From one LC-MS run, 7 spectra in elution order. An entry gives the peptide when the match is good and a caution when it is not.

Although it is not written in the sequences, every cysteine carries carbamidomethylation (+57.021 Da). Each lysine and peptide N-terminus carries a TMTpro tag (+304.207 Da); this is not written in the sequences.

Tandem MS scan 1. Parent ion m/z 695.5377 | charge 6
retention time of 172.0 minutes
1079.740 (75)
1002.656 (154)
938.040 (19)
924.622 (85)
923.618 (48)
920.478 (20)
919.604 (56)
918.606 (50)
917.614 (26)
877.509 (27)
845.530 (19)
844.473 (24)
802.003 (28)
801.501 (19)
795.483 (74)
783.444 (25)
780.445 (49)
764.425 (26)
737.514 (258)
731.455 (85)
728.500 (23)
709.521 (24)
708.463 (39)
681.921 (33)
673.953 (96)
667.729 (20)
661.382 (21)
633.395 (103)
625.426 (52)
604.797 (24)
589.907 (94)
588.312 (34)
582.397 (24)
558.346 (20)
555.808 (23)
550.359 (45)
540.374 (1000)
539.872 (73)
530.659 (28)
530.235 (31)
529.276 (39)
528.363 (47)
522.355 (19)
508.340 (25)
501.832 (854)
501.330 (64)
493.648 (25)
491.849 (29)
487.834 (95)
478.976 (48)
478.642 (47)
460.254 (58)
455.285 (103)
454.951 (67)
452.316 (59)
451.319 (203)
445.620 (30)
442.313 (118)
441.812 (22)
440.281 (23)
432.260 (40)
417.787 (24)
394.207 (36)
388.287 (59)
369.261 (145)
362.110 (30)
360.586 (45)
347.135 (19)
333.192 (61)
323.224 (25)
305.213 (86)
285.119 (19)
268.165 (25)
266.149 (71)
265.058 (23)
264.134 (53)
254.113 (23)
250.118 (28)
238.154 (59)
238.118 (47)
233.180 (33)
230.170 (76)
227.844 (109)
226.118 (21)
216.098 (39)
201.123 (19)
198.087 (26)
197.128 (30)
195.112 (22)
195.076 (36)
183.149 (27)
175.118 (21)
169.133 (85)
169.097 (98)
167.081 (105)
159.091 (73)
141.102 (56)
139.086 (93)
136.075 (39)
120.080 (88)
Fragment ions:
141.10 int PA-CO
159.09 imm W
169.10 int PA
169.13 int PV-CO
195.11 int PP
197.13 int PV
198.09 int QS-H2O
216.10 int QS
265.06 int PS(+79.97)
266.15 int PPA
268.17 int PAV
305.21 cleaved tag
360.59 y4^3
362.11 int PPS(+79.97)
369.26 b1^2
417.79 b2^2
442.31 y2^2
451.32 y1
460.25 int PPAPP
491.85 y3^2
501.83 b4^2
540.37 y4^2
550.36 b5^2
589.91 y5^2
625.43 y6^2
633.40 b7-H3PO4^2
673.95 y7^2
681.92 b8-H3PO4^2
708.46 y8-H3PO4^2
709.52 a1
728.50 int VPVK
731.46 b9-H3PO4^2
737.51 b1
780.45 b9^2
795.48 b10-H3PO4^2
801.50 y9-H3PO4^2
802.00 y9-H3PO4^2 isotope
844.47 b10^2
1002.66 b4
1079.74 y4
Putative peptide: KPPAPPS(+79.97)PVQSQS(+79.97)PSTNWS(+79.97)PAVPVKK
Match confidence: possible
Other candidates: KPPAPPS(+79.97)PVQSQSPS(+79.97)TNWS(+79.97)PAVPVKK (unlikely); KPPAPPS(+79.97)PVQS(+79.97)QSPSTNWS(+79.97)PAVPVKK (unlikely); KPPAPPS(+79.97)PVQSQSPST(+79.97)NWS(+79.97)PAVPVKK (unlikely)
Positional isomers that this scan does not fully resolve.

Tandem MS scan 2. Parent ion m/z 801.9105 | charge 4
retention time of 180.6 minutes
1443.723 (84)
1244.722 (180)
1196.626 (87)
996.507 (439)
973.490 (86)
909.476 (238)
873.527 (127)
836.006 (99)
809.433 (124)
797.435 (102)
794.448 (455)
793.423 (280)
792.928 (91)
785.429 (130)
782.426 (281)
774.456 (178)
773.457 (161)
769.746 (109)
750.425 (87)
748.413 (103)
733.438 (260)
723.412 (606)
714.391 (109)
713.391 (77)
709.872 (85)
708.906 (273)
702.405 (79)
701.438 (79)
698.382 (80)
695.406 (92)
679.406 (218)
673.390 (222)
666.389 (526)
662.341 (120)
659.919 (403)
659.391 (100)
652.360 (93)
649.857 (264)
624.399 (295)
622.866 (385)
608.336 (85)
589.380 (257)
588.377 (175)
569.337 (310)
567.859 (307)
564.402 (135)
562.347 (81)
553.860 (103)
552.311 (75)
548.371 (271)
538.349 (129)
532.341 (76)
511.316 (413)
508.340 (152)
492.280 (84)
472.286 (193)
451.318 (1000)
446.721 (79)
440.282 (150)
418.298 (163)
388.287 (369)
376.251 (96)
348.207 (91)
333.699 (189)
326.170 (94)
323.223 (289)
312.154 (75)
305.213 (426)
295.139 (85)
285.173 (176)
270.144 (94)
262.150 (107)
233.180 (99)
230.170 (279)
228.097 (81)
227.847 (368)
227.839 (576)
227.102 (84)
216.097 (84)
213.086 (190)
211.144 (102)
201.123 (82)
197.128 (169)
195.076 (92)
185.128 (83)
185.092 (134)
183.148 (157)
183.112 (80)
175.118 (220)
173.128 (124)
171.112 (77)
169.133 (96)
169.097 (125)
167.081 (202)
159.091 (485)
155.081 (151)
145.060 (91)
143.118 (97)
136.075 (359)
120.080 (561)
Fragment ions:
159.09 imm W
175.12 y1
262.15 y2
285.17 y5^2
305.21 cleaved tag
333.70 y6^2
472.29 y4
492.28 int PPPIS
511.32 b5-H3PO4^2
552.31 y5-NH3
567.86 b6-H3PO4^2
569.34 y5
608.34 b6-NH3^2
624.40 b7-H3PO4^2
659.92 b8-H3PO4^2
666.39 y6
673.39 b7^2
708.91 b8^2
723.41 y7
733.44 b9-H3PO4^2
782.43 b9^2
794.45 y8
909.48 y9
996.51 y10
1196.63 y12
Putative peptide: KAS(+79.97)GSLLAM(+15.99)WN(+0.98)GSSLSDAGPPPISR
Match confidence: probable

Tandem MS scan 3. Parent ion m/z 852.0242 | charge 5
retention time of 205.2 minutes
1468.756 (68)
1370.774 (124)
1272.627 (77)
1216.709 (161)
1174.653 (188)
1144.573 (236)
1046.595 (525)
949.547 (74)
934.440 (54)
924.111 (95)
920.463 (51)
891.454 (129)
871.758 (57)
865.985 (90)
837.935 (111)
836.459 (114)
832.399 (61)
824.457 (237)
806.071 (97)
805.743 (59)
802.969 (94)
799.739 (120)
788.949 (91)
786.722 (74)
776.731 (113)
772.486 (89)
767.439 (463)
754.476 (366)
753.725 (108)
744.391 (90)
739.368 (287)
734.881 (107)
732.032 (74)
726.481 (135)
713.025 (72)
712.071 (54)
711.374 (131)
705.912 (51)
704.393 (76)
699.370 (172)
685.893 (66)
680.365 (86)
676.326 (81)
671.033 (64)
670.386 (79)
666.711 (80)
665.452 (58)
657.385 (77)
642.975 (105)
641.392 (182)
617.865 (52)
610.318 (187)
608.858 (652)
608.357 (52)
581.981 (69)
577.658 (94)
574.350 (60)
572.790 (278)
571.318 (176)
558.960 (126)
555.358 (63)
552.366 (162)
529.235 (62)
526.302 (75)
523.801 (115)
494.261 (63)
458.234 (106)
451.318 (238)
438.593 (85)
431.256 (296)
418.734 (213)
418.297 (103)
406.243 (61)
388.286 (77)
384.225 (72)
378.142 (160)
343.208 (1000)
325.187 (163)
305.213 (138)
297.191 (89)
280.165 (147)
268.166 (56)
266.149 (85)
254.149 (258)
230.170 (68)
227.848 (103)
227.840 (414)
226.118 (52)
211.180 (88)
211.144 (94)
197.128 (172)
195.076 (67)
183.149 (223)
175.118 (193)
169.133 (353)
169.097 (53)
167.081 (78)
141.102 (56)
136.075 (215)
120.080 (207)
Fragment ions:
136.08 imm Y
141.10 int AP-CO
169.10 int AP
169.13 int PV-CO
175.12 y1
183.15 int PL-CO
197.13 int PV
211.14 int PL
226.12 int GAP
254.15 int PVG
268.17 int GPL
305.21 cleaved tag
325.19 int GPLG
343.21 y3
378.14 int PLS(+79.97)
384.23 y7^2
418.30 b1
418.73 y8-H3PO4^2
458.23 y4
523.80 y10-H3PO4^2
555.36 b2
571.32 y5
572.79 y10^2
574.35 b4^2
608.86 b5-H3PO4^2
642.98 b11^3
657.39 b6-H3PO4^2
670.39 y6
685.89 y14-H3PO4^2
705.91 b7-H3PO4^2
713.03 b13^3
732.03 b14^3
734.88 y14^2
767.44 y7
836.46 y8-H3PO4
837.94 b9-H3PO4^2
934.44 y8
949.55 y9-H3PO4
1046.60 y10-H3PO4
1144.57 y10
1174.65 y12-H3PO4
1216.71 b5-H3PO4
1272.63 y12
1370.77 y14-H3PO4
1468.76 y14
Putative peptide: IHCKS(+79.97)PPPS(+79.97)PGPLGYSSVGTPVGAPLS(+79.97)PVLDPAR
Match confidence: likely
Other candidates: IHCKS(+79.97)PPPSPGPLGYSSVGT(+79.97)PVGAPLS(+79.97)PVLDPAR (unlikely)
Positional isomers that this scan does not fully resolve.

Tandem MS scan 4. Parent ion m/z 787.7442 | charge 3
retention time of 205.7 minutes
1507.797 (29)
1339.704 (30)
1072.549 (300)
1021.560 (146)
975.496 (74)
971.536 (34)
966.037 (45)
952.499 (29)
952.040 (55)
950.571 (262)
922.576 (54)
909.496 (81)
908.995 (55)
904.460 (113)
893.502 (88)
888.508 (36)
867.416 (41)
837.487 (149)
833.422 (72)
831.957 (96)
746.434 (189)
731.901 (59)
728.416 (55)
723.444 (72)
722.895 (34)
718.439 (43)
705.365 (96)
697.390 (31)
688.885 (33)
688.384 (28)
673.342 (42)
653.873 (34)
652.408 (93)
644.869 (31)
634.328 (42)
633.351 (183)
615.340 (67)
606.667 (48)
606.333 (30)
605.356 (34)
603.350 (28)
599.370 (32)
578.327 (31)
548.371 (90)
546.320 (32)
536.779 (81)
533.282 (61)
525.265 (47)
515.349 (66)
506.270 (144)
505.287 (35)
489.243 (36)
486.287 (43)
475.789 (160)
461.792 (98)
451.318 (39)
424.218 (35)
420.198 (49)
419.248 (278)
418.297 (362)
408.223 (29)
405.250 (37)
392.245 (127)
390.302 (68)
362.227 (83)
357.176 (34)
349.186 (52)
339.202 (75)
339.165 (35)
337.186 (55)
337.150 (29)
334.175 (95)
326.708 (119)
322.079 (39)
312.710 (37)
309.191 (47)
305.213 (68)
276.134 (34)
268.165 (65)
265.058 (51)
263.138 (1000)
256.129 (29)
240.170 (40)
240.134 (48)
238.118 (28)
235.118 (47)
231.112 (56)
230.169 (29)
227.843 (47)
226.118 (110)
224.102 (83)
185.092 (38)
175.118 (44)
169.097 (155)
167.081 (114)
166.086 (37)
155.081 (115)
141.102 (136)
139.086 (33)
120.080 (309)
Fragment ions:
120.08 imm F
141.10 int AP-CO
155.08 int PG
166.09 y1
167.08 int PS-H2O
169.10 int AP
185.09 int PS
235.12 int PH
238.12 int PSA-H2O
256.13 int PSA
263.14 y2
268.17 int PGL
305.21 cleaved tag
326.71 b3^2
334.18 y3
339.20 int PGLA
357.18 int PSAT
362.23 b4^2
390.30 a1
418.30 b1
419.25 b5^2
420.20 int PHAN
475.79 b6^2
515.35 b2
533.28 int PHANI
603.35 b9^2
644.87 b10-H2O^2
652.41 b3
653.87 b10^2
688.38 b11-H2O^2
688.89 b11-H2O^2 isotope
697.39 b11^2
723.44 b4
731.90 b12-H3PO4^2
831.96 b14-H3PO4^2
837.49 b5
909.00 b16-H3PO4^2
909.50 b16-H3PO4^2 isotope
922.58 a6
950.57 b6
Putative peptide: LPHANIPSATSS(+79.97)LSPGLAPF
Match confidence: unlikely
Other candidates: LPHANIPSATSSLS(+79.97)PGLAPF (unlikely); LPHANIPSATS(+79.97)SLSPGLAPF (unlikely); LPHANIPSAT(+79.97)SSLSPGLAPF (unlikely)
Positional isomers that this scan does not fully resolve.

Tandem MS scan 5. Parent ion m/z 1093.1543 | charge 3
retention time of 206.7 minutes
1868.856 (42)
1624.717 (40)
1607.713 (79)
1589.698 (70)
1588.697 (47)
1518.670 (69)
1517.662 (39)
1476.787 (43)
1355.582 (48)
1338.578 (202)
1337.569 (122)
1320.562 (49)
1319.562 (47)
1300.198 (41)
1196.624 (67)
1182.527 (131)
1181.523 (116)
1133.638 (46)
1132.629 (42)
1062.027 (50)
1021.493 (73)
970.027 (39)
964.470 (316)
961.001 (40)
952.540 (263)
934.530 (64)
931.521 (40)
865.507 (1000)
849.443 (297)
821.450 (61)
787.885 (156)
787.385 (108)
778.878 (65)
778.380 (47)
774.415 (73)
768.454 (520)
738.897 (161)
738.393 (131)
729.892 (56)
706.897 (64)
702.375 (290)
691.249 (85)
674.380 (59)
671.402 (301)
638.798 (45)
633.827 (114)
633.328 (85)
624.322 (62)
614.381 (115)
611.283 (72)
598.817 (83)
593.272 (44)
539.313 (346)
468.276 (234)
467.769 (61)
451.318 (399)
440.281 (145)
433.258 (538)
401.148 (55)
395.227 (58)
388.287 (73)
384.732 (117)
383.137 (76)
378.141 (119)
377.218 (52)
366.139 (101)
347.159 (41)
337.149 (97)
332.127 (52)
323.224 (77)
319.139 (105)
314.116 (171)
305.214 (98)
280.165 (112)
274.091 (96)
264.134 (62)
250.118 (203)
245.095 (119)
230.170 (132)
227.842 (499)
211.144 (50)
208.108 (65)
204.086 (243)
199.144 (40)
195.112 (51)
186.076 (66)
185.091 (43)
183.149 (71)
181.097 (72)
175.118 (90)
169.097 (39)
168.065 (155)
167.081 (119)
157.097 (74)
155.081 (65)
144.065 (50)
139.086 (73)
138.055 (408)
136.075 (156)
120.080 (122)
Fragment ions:
120.08 imm F
136.08 imm Y
155.08 int PG
157.10 int SP-CO
167.08 int SP-H2O
169.10 int AP
183.15 int PL-CO
185.09 int SP
195.11 int PP
211.14 int PL
245.10 int PM(+15.99)
305.21 cleaved tag
314.12 int PM(+15.99)S-H2O
332.13 int PM(+15.99)S
378.14 int PLS(+79.97)
384.73 y4^2
433.26 y5^2
440.28 a1
451.32 y1
467.77 y6-H2O^2
468.28 b1
539.31 b2
598.82 y8^2
614.38 y2
633.33 y9-H3PO4^2
633.83 y9-H3PO4^2 isotope
671.40 y3
674.38 a3
702.38 b3
738.39 y11-H3PO4^2
738.90 y11-H3PO4^2 isotope
768.45 y4
778.38 y11-H2O^2
778.88 y11-NH3^2
787.39 y11^2
787.89 y11^2 isotope
821.45 a4
849.44 b4
865.51 y5
934.53 y6-H2O
952.54 y6
964.47 b5
1021.49 b6
1132.63 y8-CH4SO
1133.64 y8-CH4SO isotope
1181.52 b7
1182.53 b7 isotope
1196.62 y8
1337.57 b9-H3PO4
Putative peptide: YAYFN(+0.98)GCS(+79.97)SPTAPLS(+79.97)PM(+15.99)SPPGYK
Match confidence: probable

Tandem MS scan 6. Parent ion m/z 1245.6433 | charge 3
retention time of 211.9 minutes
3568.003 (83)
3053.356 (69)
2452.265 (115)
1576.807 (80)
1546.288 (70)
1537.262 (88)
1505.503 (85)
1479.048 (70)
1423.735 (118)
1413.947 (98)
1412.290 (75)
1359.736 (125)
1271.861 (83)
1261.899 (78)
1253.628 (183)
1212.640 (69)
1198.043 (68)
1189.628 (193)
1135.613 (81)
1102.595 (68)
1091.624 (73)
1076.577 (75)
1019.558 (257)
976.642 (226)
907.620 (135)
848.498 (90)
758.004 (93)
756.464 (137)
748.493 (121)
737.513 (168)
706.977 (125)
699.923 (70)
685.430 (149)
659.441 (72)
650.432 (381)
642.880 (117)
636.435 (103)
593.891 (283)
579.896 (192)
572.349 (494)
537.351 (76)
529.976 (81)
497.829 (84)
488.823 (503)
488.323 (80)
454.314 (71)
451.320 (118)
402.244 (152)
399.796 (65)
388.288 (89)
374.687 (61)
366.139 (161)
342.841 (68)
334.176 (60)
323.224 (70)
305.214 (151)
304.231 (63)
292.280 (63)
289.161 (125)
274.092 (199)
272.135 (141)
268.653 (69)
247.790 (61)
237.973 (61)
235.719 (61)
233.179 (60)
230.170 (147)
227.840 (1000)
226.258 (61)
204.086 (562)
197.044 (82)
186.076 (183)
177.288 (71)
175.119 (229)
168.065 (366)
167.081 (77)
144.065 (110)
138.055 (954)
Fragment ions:
175.12 y1
272.14 y2-NH3
289.16 y2
305.21 cleaved tag
334.18 int YIG
402.24 y3
454.31 b3^2
488.82 b4-H3PO4^2
537.35 b5-H3PO4^2
572.35 y5
593.89 b6-H3PO4^2
642.88 b6^2
650.43 b7-H3PO4^2
685.43 y6
706.98 b8-H3PO4^2
737.51 b1
848.50 y7
907.62 b3
976.64 b4-H3PO4
1019.56 y9
1102.60 y10-CH4SO
1135.61 b16-H3PO4^2
1189.63 y11-CH4SO
1212.64 precursor-H3PO4^3
1253.63 y11
1359.74 y13-CH4SO
1423.74 y13
Putative peptide: KAVS(+79.97)PLLLTTTNSS(+79.97)EGLSM(+15.99)GNYIGLINR selected as M+1
Match confidence: unlikely
Other candidates: KAVS(+79.97)PLLLTTTNS(+79.97)SEGLSM(+15.99)GNYIGLINR selected as M+1 (unlikely); KAVS(+79.97)PLLLT(+79.97)TTNSSEGLSM(+15.99)GNYIGLINR selected as M+1 (unlikely); KAVS(+79.97)PLLLTT(+79.97)TNSSEGLSM(+15.99)GNYIGLINR selected as M+1 (unlikely)
Positional isomers that this scan does not fully resolve.

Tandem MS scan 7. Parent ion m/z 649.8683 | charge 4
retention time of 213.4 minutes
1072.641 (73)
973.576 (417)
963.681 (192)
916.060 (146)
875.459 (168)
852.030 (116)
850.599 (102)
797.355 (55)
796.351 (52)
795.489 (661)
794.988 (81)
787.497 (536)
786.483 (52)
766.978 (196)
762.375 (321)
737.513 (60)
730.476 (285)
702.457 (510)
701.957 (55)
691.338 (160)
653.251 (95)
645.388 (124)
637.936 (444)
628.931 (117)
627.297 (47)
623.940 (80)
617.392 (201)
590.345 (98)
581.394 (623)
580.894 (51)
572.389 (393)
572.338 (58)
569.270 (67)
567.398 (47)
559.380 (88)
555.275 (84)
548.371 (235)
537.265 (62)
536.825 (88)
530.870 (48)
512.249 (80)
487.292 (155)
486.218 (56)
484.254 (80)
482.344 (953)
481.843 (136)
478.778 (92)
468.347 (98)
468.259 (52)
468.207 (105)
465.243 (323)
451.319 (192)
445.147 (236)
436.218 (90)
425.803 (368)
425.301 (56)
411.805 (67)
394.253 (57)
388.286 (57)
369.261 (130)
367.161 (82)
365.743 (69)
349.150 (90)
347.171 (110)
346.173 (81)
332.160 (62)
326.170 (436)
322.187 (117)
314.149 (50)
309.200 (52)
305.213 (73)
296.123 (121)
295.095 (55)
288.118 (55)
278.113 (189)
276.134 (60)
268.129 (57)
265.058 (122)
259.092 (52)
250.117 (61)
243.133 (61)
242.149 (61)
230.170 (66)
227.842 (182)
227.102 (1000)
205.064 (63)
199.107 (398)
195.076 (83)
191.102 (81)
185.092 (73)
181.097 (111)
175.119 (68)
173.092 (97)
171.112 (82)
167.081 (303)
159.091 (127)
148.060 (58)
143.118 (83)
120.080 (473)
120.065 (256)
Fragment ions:
120.07 y1
173.09 y2-H2O
191.10 y2
305.21 cleaved tag
369.26 b1^2
425.80 b2^2
482.34 b3^2
530.87 b4^2
555.28 y6-H3PO4
572.39 b5-H2O^2
581.39 b5^2
627.30 int PTLEEG
628.93 b6-H2O^2
637.94 b6^2
653.25 y6
702.46 b7^2
737.51 b1
766.98 b8^2
786.48 b9-H2O^2
795.49 b9^2
850.60 b2
852.03 b10^2
916.06 b11^2
963.68 b3
Putative peptide: KIIPTLEEGLQLPS(+79.97)PTAT
Match confidence: likely
Other candidates: KIIPTLEEGLQLPSPT(+79.97)AT (unlikely)
Positional isomers that this scan does not fully resolve.

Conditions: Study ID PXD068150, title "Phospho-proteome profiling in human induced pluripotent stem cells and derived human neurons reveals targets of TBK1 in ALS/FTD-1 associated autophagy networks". The sample was taken from Homo sapiens. Sample conditions: method: TMTpro 18-plex, Orbitrap HCD MS2. For digestion, trypsin was used. The method of fragmentation was HCD.